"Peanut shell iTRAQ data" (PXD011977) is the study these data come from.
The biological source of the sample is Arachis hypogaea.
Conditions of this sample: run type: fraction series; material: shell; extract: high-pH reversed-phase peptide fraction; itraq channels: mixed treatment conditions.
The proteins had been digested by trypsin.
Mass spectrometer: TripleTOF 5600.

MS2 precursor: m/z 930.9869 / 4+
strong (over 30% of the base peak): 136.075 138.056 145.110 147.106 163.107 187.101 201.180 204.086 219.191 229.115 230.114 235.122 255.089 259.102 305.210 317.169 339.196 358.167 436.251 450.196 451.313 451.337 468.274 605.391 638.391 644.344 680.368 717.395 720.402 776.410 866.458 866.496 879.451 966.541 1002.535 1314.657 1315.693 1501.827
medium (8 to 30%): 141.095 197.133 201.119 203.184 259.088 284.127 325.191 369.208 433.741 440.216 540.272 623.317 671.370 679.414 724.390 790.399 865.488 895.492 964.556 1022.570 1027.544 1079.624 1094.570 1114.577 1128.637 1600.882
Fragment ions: 451.313 -> y1 +K(+304.21), 866.458 -> y5, 433.741 -> y5++, 1094.570 -> y7 +DI, 436.251 -> b1 +(+304.21)-M, 680.368 -> b3 +PF, 1022.570 -> b6 +ITQ, 1314.657 -> b8 +YE, 136.075 -> imm Y, 305.210 -> cleaved tag
ID: (+304.21)-MPFITQYEPVQVTLQTDMVTDIPC(+57.02)GTK(+304.21)
Match confidence: probable, 90%
Modifications: an iTRAQ 8-plex tag on the N-terminus, carbamidomethylation on C24 and an iTRAQ 8-plex tag on K27
Elemental formula: C151[13C]14H266N38[15N]2O50S3
Matched intensity: 21%
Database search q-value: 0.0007
Residues whose order the peaks leave open: P2-F3, I4-Q6, Y7-E8, P9-T20, D21-I22, P23-T26